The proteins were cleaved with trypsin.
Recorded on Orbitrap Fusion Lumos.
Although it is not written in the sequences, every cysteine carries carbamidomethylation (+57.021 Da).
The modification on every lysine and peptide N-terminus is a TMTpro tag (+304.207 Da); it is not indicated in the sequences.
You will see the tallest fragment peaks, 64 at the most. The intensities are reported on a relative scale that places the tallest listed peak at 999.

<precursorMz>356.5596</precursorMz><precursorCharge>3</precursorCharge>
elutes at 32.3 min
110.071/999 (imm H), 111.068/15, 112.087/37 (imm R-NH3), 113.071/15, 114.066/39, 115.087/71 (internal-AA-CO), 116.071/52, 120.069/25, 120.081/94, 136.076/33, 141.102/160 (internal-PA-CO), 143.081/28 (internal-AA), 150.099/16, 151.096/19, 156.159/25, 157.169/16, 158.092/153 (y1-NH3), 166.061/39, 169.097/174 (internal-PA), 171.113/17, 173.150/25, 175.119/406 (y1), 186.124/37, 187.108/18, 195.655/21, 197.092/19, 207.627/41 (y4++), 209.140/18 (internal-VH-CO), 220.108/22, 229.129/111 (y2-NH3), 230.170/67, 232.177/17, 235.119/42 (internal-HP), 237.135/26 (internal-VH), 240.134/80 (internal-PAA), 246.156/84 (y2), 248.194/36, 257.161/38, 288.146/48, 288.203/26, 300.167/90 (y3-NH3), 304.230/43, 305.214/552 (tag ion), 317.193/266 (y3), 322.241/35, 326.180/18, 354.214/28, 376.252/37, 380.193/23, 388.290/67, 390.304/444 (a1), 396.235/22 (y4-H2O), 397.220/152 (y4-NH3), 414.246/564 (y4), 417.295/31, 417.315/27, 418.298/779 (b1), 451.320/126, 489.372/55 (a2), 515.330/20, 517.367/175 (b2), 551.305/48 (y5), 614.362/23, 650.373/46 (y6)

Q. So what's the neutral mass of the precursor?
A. M = (m/z − 1.00728) × 3 = 1066.657 Da.

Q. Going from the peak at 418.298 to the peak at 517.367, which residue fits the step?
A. Observed difference: 99.069. Matching residue: valine (V). Residue mass: 99.068.

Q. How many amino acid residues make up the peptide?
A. 7 residues.

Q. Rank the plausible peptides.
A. IVHPAAR (prob. 0.99)

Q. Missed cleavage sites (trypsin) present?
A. No missed sites.

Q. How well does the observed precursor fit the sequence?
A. Calculation gives m/z 356.5597, hence an error of -0.2 ppm.

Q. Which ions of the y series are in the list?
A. y1, y2, y3, y4, y5 and y6.

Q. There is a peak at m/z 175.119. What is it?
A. Ion: y1. m/z: 175.119. Corresponds to the last residue (R), charge 1+.